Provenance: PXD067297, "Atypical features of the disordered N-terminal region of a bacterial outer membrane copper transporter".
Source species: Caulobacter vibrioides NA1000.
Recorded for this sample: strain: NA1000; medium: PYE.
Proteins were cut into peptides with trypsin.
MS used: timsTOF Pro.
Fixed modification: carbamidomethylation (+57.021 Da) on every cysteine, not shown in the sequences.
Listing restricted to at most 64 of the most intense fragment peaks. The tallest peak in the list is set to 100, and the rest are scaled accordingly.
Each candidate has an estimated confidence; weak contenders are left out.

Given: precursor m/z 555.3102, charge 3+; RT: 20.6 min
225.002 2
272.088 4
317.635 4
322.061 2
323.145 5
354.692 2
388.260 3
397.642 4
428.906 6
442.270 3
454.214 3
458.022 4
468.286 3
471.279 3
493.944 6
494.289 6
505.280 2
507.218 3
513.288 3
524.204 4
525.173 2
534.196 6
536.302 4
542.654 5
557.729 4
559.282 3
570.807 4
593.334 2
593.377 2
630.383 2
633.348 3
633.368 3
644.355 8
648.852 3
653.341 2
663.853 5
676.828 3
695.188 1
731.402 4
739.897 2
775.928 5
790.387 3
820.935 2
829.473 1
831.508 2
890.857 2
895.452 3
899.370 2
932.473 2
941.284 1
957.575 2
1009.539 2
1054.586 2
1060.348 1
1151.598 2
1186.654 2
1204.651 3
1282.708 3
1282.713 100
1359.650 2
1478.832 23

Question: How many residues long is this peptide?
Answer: The peptide is 15 residues long.

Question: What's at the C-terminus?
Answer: Lysine, symbol K.

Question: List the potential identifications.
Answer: NAPVPNNQKAELLQK [99%]

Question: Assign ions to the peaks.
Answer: 1282.713 is y11; 1478.832 is y13; 731.402 is y13-NH3²⁺; 633.348 is y11-NH3²⁺; 442.270 is KAEL internal; 388.260 is y3; 593.334 is y10²⁺; 630.383 is y5; 1054.586 is y9-NH3; 957.575 is y8; 653.341 is PNNQKA internal